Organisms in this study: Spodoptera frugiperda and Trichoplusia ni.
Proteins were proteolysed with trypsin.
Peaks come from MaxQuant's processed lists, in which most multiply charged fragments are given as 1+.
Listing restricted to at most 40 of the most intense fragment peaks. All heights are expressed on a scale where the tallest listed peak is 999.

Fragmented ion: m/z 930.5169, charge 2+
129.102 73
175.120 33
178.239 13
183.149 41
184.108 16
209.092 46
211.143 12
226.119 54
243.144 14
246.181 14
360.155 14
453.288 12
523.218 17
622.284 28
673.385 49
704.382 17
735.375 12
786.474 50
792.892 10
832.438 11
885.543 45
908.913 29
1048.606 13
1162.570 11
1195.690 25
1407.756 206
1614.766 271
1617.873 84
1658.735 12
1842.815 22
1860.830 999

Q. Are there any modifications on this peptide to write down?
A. The answer is no.

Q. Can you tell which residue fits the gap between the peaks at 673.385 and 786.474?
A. Observed difference: 113.089. Matching residue: leucine or isoleucine (L/I). Residue mass: 113.084.

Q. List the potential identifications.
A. NKPLPDFYVIGLQEVK (confident)

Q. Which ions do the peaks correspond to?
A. [(129.102, "y1-H2O"), (226.119, "b2-NH3"), (243.144, "b2"), (246.181, "y2"), (360.155, "int PDF"), (453.288, "b4"), (523.218, "int PDFY"), (622.284, "int PDFYV"), (673.385, "y6"), (704.382, "y12^2"), (735.375, "int PDFYVI"), (786.474, "y7"), (885.543, "y8"), (1048.606, "y9"), (1195.690, "y10"), (1407.756, "y12"), (1617.873, "y14")]

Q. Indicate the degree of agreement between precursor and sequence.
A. Using the theoretical m/z of 930.5169, one obtains an error of 0.0 ppm.

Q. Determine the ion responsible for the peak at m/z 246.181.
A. The ion y2 gives the peak at m/z 246.181; it corresponds to the last 2 residues (VK), charge 1+.